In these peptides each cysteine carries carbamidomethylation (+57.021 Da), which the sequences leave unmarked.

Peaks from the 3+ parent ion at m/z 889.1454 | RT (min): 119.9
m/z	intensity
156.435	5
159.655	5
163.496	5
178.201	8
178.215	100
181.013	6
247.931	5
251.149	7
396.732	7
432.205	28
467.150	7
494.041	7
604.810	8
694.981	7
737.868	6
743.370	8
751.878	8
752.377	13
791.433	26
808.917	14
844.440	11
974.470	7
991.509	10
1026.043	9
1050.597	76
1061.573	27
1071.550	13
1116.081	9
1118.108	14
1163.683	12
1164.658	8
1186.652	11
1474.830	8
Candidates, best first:
#1 FFHLADLFLSSSHLPAYLVAAFAK - 90%
Modified residues: none
Mass error: +1.5 ppm
Bond coverage: 5 of 23
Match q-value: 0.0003
Source protein: Nucleolar complex protein 4 homolog (NOC4L, Q9BVI4)
Residues: 347-370
Organism: Homo sapiens
Assigned peaks:
1050.597	y10
1163.683	y11
432.205	b3
844.440	b7
991.509	b8
751.878	b13++
752.377	b13++ isotope

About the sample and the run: The material is from Homo sapiens. Sample conditions: strain: HEK293T; material: cells; genotype: mysterin RING finger and RZ finger mutant (H4014N/H4509A) overexpression; extract: K-ε-GG ubiquitin remnant peptide enrichment. The digestion used trypsin. The instrument was Orbitrap Fusion Lumos, and the fragmentation method was HCD.